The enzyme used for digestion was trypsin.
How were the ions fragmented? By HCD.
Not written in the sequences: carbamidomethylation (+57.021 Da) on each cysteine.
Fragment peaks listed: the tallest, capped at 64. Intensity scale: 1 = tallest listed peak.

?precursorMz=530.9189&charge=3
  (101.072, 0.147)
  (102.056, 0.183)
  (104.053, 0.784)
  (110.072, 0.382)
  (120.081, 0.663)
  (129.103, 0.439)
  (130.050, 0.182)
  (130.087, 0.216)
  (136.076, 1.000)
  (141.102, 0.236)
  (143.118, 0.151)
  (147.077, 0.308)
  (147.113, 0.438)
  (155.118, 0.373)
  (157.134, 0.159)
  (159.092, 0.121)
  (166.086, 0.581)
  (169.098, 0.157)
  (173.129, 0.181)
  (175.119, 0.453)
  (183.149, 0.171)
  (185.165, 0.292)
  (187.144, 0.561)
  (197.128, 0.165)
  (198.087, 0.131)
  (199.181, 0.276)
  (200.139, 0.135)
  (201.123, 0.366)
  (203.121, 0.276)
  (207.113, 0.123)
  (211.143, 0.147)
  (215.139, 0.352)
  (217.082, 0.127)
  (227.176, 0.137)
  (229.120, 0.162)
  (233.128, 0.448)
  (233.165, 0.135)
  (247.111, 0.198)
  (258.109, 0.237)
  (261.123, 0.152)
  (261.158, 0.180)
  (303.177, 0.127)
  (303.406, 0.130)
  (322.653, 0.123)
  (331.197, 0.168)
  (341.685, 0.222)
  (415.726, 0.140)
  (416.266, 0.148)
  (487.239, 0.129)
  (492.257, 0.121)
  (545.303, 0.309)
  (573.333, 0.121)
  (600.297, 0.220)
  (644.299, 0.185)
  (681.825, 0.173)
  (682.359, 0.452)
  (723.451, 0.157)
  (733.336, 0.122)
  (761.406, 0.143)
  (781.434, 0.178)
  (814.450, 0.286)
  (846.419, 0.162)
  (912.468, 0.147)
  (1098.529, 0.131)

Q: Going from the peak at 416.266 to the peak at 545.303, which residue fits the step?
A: A difference of 129.037 is observed; it matches glutamate (E), residue mass 129.043.

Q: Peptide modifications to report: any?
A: No reportable modification.

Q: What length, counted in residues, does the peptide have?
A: Its length is 13 residues.

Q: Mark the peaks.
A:
| m/z | ion |
|---|---|
| 175.119 | y1 |
| 303.177 | y2 |
| 416.266 | y3 |
| 545.303 | y4 |
| 682.359 | y5 |
| 341.685 | y5(2+) |
| 781.434 | y6 |
| 912.468 | y7 |
| 492.257 | y8(2+) |
| 1098.529 | y9 |
| 600.297 | y10(2+) |
| 681.825 | y11(2+) |
| 487.239 | y12(3+) |
| 101.072 | Q immonium |
| 102.056 | E immonium |
| 104.053 | M immonium |
| 110.072 | H immonium |
| 136.076 | Y immonium |

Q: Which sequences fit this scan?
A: MPYTDAMVHEIQR, 99%